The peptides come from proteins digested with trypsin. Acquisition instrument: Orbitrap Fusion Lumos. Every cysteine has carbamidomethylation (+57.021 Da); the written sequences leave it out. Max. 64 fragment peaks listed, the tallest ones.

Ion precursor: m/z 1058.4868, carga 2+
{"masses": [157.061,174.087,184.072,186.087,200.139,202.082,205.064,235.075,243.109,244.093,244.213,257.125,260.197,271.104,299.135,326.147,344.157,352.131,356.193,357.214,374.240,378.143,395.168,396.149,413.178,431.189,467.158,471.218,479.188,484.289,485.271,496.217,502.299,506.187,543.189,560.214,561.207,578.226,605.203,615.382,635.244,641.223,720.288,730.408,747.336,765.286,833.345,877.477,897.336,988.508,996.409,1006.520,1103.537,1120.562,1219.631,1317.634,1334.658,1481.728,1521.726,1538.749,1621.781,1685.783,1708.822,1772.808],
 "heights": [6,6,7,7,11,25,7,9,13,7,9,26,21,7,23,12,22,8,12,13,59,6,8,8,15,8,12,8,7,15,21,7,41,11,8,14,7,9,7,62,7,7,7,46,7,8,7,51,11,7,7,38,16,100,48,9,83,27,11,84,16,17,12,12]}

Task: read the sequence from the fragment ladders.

Precursor m/z 1058.4868 at 2+ works out to 2114.959 Da neutral mass.

y series, C-terminal end first, starting from the mass of water plus a proton (19.018):
y2 260.197: +241.179 = a mass that would fit K + L/I
y3 374.240: +114.043 = N
y4 502.299: +128.059 = Q
y5 615.382: +113.083 = L/I
y6 730.408: +115.026 = D
y7 877.477: +147.069 = F
y8 1006.520: +129.043 = E
y9 1120.562: +114.042 = N
y10 1219.631: +99.069 = V
y11 1334.658: +115.027 = D
y12 1481.728: +147.070 = F
y13 1538.749: +57.021 = G
y14 1685.783: +147.034 = M(+15.99)
y15 1772.808: +87.025 = S
Interval from the last y ion to the full peptide (MH+): 343.16 = residues left unassigned

Reading the b ions from the N-terminus, with a proton (1.007) as the start:
b ion 257.125: +256.118 = a mass that would fit Q + Q
b ion 344.157: +87.032 = S
b ion 431.189: +87.032 = S
b ion 578.226: +147.037 = M(+15.99)
b ion 635.244: +57.018 = G
b ion 897.336: +262.092 = a mass that would fit D + F, or M + M
b ion 996.409: +99.073 = V

Sequence with mass gaps: (256.118 Da)SSM(ox)GFDVNEFDLQN(241.179 Da). L is written for L/I.

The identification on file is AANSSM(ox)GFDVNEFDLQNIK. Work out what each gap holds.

AAN weighs 256.117, for the gap of 256.118.
IK weighs 241.179, for the gap of 241.179.
Its calculated mass is 2114.958 Da, and the precursor gives 2114.959.

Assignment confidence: 99%
Peak assignments: 174.087 (internal NS-CO); 184.072 (internal NS-H2O); 186.087 (internal AN); 202.082 (internal NS); 205.064 (internal M(ox)G); 235.075 (internal SM(ox)); 243.109 (internal QN); 244.093 (internal NE); 257.125 (b_3); 260.197 (y_2); 326.147 (b_4-H2O); 344.157 (b_4); 352.131 (internal M(ox)GF); 356.193 (internal LQN); 357.214 (y_3-NH3); 374.240 (y_3); 413.178 (b_5-H2O); 431.189 (b_5); 467.158 (internal M(ox)GFD); 471.218 (internal DLQN); 484.289 (y_4-H2O); 485.271 (y_4-NH3); 502.299 (y_4); 506.187 (internal NEFD); 560.214 (b_6-H2O); 578.226 (b_6); 615.382 (y_5); 635.244 (b_7); 730.408 (y_6); 765.286 (b_8-NH3); 833.345 (b_9-CH4SO); 877.477 (y_7); 897.336 (b_9); 988.508 (y_8-H2O); 996.409 (b_10); 1006.520 (y_8); 1103.537 (y_9-NH3); 1120.562 (y_9); 1219.631 (y_10); 1317.634 (y_11-NH3); 1334.658 (y_11); 1481.728 (y_12); 1521.726 (y_13-NH3); 1538.749 (y_13); 1621.781 (y_14-CH4SO); 1685.783 (y_14); 1708.822 (y_15-CH4SO); 1772.808 (y_15)